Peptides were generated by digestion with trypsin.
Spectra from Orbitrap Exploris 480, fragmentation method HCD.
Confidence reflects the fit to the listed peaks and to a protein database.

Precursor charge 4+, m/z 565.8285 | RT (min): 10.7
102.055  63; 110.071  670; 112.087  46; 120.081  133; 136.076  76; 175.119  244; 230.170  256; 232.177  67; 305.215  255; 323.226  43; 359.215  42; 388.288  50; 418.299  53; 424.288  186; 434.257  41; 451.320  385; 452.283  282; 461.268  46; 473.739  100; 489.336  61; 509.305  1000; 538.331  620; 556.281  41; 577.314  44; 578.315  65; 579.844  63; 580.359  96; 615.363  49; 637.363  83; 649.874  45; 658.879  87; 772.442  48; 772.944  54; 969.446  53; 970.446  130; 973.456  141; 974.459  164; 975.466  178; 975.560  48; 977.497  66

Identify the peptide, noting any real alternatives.
[+304.2071]-AIRDGVIEASINHEK[+304.2071]
Assignment confidence: very high

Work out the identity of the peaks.
451.32: y1+ +K[+304.2071]
580.36: y2+ +E
359.22: y3++ +H
489.34: b2+ +[+304.2071]-AI
323.23: b3++ +R
579.84: b8++
615.36: b9++ +A
658.88: b10++ +S
772.44: b12++ +IN
649.87: b10-H2O++
102.06: imm. E
110.07: imm. H
112.09: imm. R-NH3
305.22: tag ion
772.94: b12++ 13C

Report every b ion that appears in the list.
b2, b3, b8, b9, b10 and b12.